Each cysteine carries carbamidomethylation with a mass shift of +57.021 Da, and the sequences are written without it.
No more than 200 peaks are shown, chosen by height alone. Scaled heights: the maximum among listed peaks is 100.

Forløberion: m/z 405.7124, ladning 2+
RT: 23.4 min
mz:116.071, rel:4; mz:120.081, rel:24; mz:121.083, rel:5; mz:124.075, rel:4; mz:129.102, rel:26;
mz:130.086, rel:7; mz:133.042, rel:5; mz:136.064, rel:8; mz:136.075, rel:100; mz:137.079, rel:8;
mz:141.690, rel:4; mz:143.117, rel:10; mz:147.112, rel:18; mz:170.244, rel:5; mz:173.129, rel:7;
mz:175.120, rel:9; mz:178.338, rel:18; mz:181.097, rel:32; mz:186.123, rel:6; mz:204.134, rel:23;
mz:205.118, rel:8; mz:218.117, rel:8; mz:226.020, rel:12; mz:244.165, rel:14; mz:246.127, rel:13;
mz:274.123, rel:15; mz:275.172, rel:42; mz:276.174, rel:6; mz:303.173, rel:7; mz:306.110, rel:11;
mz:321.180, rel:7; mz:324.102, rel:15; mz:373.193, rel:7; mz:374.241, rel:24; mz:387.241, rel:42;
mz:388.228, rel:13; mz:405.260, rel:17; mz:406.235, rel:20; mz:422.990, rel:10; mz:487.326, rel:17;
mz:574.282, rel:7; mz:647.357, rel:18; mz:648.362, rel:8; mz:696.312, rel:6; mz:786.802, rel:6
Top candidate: YCIVAGK (prob. 0.99)
Mods: only the fixed ones | Formula: C36H59N9O10S | Theoretical neutral mass: 809.4106 Da | Explained intensity: 55% | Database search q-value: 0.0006 | Neutral mass: 809.410 Da | Order not shown by the fragments: none
Peaks accounted for:
* 147.11 = y1
* 204.13 = y2
* 275.17 = y3
* 374.24 = y4
* 487.33 = y5
* 244.17 = y5^2
* 647.36 = y6
* 324.10 = b2
* 129.10 = y1-18
* 130.09 = y1-17
* 186.12 = y2-18
* 246.13 = CI-28 internal
* 274.12 = CI internal
* 373.19 = CIV internal
* 133.04 = imm C(cam)
* 136.08 = imm Y
* 137.08 = imm Y iso1
* 276.17 = y3 iso1
* 648.36 = y6 iso1

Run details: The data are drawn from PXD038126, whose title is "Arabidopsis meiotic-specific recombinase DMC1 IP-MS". Sample from Arabidopsis thaliana. Experimental condition: treatment: anti-FLAG immunoprecipitation. The protein sample was treated with trypsin for digestion. Measured on Orbitrap Fusion Lumos (HCD).